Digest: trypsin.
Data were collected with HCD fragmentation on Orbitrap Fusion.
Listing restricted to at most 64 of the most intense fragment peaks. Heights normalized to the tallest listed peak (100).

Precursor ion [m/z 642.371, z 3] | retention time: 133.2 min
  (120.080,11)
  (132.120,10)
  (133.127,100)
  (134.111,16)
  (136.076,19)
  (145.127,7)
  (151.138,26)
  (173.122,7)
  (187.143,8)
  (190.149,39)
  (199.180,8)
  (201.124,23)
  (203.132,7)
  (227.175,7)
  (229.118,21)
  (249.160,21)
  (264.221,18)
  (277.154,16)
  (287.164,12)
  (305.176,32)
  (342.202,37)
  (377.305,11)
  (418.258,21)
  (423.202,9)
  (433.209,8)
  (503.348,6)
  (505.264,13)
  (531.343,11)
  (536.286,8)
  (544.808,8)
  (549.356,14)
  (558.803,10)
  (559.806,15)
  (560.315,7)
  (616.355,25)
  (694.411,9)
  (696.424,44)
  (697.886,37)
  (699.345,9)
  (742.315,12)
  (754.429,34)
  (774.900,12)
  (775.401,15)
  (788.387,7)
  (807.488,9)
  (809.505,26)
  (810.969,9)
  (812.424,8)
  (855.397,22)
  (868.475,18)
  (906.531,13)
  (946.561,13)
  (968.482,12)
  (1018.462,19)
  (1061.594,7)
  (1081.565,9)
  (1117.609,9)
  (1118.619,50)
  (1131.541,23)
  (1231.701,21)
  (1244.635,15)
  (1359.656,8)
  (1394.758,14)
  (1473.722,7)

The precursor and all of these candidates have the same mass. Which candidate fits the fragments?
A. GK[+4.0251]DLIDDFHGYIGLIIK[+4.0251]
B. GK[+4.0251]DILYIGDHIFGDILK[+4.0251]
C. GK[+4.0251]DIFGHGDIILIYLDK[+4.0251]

Candidate B.

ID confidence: 0.99
Peak assignments:
* 133.13 = y1-H2O
* 1118.62 = y10
* 696.42 = y6
* 190.15 = b2
* 697.89 = y12 2+
* 342.20 = int DIL
* 754.43 = y13 2+
* 305.18 = b3
* 809.51 = y7
* 151.14 = y1
* 616.36 = y11 2+
* 201.12 = b4-NH3 2+
* 249.16 = int LY-CO
* 229.12 = int DI
* 418.26 = b4
* 1231.70 = y11
* 136.08 = imm. Y
* 868.48 = y15 2+
* 264.22 = y2
* 277.15 = int LY
* 134.11 = y1-NH3
* 559.81 = y10 2+
* 775.40 = b14 2+ 13C
* 549.36 = y5
* 1394.76 = y12
* 505.26 = int DILY
* 946.56 = y8
* 287.16 = b3-H2O
* 774.90 = b14 2+
* 377.31 = y3
* 120.08 = imm. F
* 531.34 = b5
* 558.80 = b10 2+
* 423.20 = int IGDH
* 694.41 = b6
* 810.97 = y14 2+
* 807.49 = b7
* 199.18 = int IL-CO
* 433.21 = int IFGD
* 1061.59 = y9
* 173.12 = b2-NH3
* 227.18 = int IL
* 503.35 = a5